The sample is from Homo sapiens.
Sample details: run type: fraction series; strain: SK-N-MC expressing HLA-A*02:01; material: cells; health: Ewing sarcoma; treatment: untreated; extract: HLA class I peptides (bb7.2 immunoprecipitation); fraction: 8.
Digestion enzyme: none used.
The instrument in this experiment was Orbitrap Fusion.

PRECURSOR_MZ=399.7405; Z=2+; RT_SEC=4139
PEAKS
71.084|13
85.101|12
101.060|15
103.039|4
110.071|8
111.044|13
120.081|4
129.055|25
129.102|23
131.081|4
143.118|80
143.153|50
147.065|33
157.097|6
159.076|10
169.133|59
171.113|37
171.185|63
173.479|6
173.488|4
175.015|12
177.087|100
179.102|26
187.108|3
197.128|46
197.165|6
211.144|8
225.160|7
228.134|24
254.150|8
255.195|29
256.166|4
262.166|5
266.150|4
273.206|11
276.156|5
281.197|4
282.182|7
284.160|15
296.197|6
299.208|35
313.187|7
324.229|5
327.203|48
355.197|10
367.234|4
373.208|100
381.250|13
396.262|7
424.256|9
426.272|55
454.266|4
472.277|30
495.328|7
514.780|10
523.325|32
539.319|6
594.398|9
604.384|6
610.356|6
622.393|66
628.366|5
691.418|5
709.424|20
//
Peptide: GLGVVPVSA (near certain, 99%)
Molecular formula: C36H63N9O11
Intensity explained: 66%
Bonds covered: 7 of 8
Protein: YTH domain-containing family protein 3 (YTHDF3, Q7Z739)
Location: 376-384
Protein's organism: Homo sapiens
Precursor neutral mass: 797.466 Da
Residues the ladder does not order: G1-L2
Marked peaks:
* 177.087 = y(2)+
* 276.156 = y(3)+
* 373.208 = y(4)+
* 472.277 = y(5)+
* 628.366 = y(7)+
* 171.113 = b(2)+
* 228.134 = b(3)+
* 327.203 = b(4)+
* 426.272 = b(5)+
* 523.325 = b(6)+
* 622.393 = b(7)+
* 709.424 = b(8)+
* 159.076 = y(2)-H2O+
* 355.197 = y(4)-H2O+
* 454.266 = y(5)-H2O+
* 610.356 = y(7)-H2O+
* 604.384 = b(7)-H2O+
* 691.418 = b(8)-H2O+
* 143.118 = a(2)+
* 299.208 = a(4)+
* 495.328 = a(6)+
* 594.398 = a(7)+
* 129.102 = internal GV-CO
* 157.097 = internal GV
* 169.133 = internal VP-CO
* 187.108 = internal VS
* 197.128 = internal VP
* 256.166 = internal GVV
* 266.150 = internal PVS-H2O
* 284.160 = internal PVS
* 296.197 = internal VVP